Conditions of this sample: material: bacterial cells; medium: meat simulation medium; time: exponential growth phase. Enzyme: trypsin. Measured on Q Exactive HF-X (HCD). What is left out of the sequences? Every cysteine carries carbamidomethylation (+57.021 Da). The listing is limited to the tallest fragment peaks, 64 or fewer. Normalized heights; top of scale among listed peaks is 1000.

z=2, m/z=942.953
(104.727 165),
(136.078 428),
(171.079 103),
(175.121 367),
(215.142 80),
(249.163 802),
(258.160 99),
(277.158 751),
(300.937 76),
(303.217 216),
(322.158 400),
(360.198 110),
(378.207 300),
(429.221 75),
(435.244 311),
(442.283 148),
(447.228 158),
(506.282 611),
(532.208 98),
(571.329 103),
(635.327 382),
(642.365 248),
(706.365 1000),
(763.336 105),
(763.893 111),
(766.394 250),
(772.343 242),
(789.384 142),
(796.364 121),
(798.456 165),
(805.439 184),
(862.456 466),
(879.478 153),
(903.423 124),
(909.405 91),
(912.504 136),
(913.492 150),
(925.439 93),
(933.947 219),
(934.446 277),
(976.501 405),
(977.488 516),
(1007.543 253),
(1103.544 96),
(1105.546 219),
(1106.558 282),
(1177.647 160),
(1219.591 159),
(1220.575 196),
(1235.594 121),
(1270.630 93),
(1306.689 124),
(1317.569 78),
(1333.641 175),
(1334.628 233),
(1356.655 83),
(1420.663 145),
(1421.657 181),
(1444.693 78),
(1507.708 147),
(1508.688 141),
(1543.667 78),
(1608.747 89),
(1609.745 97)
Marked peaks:
ion	m/z
y1 +R	175.121
y2 +M(+15.99)	322.158
y3 +I	435.244
y4 +A	506.282
y5 +E	635.327
y6 +A	706.365
y7 +V	805.439
y8 +G	862.456
y9 +N	976.501
y10 +E	1105.546
y11 +N	1219.591
y12 +N	1333.641
y13 +S	1420.663
y14 +S	1507.708
y15 +T	1608.747
b2 +YL	277.158
b3 +T	378.207
b8	909.405
y2-CH4SO	258.160
y4-CH4SO	442.283
y5-CH4SO	571.329
y6-CH4SO	642.365
y8-CH4SO	798.456
y9-CH4SO	912.504
y15-NH3++	796.364
b3-H2O	360.198
b4-H2O	447.228
b7-NH3	763.336
a2	249.163
prec-H2O++	933.947
prec-NH3++	934.446
internal LT	215.142
imm(Y)	136.078
y10 isotope	1106.558
y13 isotope	1421.657
y15 isotope	1609.745
Proposed sequence: YLTSSNNENGVAEAIM(+15.99)R (0.99)
Modifications: oxidation on M16; Monoisotopic mass: 1883.8683 Da; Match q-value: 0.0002; Neutral mass: 1883.891 Da